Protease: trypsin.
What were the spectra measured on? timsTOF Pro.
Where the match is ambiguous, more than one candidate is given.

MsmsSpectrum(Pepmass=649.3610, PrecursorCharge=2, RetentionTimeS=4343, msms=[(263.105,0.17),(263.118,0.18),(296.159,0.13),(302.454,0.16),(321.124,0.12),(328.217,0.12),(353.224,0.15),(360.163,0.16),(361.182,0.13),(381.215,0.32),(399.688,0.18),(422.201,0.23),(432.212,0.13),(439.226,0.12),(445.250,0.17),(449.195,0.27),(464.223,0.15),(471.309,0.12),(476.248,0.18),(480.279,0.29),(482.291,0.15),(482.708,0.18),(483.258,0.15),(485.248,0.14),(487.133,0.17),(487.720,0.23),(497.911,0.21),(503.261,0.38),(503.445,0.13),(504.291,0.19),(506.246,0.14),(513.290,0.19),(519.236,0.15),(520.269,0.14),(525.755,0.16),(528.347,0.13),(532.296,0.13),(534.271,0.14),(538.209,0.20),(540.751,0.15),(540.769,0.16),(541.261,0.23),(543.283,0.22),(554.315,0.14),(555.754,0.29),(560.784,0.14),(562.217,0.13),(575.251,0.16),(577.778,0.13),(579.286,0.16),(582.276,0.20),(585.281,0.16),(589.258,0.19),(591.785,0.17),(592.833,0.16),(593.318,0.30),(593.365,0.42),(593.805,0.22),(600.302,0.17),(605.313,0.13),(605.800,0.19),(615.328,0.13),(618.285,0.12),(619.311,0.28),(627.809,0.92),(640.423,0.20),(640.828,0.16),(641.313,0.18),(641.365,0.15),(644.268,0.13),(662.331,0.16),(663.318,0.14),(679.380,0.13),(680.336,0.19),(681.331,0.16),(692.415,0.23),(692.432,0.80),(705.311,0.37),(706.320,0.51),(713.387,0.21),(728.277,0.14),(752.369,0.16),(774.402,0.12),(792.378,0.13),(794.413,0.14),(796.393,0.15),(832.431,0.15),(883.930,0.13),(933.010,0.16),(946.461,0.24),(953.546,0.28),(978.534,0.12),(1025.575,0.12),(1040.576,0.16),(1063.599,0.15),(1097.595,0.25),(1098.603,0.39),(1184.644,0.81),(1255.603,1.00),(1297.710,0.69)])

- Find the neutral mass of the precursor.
  1296.707 Da, calculated as (m/z − 1.00728) × 2.

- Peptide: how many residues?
  It contains 12 residues.

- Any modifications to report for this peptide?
  The answer is no.

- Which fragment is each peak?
  y3 = 381.215; y4 = 480.279; y5 = 593.365; y6 = 692.432; y8 = 953.546; y9 = 1040.576; y10 = 1097.595; y11 = 1184.644; b6-NH3 = 589.258; parent = 1297.710

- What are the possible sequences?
  #1 ISGSNFVIVFSK: secure

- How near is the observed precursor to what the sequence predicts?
  Error in ppm: -0.3 (calculated m/z 649.3612).

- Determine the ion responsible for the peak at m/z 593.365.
  The peak at m/z 593.365 is y5: the last 5 residues (IVFSK), charge 1+.

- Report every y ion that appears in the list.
  y3, y4, y5, y6, y8, y9, y10 and y11.

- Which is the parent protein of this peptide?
  Predicted regulator of Ras-like GTPase activity, Roadblock/LC7/MglB family (SAMN05444388_109113, A0A1M6P019), residues 81 to 92.